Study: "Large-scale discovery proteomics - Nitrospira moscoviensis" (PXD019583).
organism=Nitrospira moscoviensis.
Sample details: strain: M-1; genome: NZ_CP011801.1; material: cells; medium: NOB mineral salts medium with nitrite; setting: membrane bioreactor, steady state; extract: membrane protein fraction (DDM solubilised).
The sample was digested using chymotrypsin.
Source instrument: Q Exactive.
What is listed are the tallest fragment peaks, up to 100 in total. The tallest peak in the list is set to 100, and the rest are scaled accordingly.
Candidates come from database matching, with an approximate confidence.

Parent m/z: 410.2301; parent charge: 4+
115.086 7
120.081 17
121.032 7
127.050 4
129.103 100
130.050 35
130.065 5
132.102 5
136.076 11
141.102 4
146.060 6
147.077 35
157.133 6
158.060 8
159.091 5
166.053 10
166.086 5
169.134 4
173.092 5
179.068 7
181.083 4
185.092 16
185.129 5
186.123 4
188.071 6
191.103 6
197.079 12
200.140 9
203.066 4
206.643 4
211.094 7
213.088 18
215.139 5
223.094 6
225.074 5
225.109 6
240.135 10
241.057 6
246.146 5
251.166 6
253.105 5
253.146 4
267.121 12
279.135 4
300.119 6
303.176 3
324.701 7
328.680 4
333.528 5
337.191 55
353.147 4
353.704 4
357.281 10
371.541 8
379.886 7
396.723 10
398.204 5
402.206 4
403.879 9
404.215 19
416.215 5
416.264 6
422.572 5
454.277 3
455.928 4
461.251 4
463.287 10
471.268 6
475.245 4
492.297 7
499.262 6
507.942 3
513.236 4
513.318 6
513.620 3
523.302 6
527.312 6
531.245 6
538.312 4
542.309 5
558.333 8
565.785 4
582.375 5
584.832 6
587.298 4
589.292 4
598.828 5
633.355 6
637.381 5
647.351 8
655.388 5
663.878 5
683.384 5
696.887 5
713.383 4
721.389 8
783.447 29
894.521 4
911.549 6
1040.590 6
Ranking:
- VPDSAKEKPQRGVVQ	near certain, 99%
Elemental formula: C70H120N22O23
Calculated monoisotopic mass: 1636.8897 Da
Precursor error: +1.0 ppm
Bonds covered: 10 of 14
From protein: Co-chaperonin GroES (groS, A0A0K2GAU8)
Organism: Nitrospira moscoviensis
Order taken from the database: S4-K6, P9-Q10, R11-G12
Marked peaks:
m/z 130.050: y(1)-NH3
m/z 147.077: y(1)
m/z 783.447: y(7)
m/z 647.351: b(12)++
m/z 721.389: y(13)++
m/z 558.333: y(5)
m/z 911.549: y(8)
m/z 1040.590: y(9)
m/z 663.878: y(12)++
m/z 246.146: y(2)
m/z 696.887: b(13)++
m/z 894.521: y(8)-NH3
m/z 169.134: a(2)
m/z 513.620: y(14)+++